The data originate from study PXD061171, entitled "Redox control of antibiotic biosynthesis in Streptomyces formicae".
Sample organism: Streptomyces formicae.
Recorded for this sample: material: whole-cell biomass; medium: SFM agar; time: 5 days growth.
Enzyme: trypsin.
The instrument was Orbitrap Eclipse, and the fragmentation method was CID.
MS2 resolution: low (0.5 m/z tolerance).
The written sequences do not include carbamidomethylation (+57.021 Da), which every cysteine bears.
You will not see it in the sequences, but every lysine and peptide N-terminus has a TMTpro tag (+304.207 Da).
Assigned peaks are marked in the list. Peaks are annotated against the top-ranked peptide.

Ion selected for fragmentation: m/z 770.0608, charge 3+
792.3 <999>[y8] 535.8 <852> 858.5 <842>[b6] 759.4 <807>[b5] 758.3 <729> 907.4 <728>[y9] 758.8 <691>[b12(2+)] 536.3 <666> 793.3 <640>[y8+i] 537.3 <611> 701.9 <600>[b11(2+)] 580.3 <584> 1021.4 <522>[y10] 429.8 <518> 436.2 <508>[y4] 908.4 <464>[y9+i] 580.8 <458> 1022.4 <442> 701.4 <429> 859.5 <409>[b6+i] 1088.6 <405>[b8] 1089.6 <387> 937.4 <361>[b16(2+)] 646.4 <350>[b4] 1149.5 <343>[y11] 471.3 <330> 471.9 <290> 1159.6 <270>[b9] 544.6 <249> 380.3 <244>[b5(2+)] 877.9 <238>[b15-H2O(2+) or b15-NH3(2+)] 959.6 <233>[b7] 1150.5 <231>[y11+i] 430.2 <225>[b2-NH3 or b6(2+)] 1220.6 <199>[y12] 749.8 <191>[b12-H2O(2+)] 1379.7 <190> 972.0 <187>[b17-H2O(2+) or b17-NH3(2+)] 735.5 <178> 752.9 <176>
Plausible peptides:
1) AAAQLVTEAQNDPSATSSSR | 0.99
Modifications: only the fixed ones | Calculated mass: 2307.1627 Da | Mass error: -0.9 ppm | Explained intensity: 60% | Bond coverage: 10 of 19 | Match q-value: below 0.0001 | Organism: Streptomyces formicae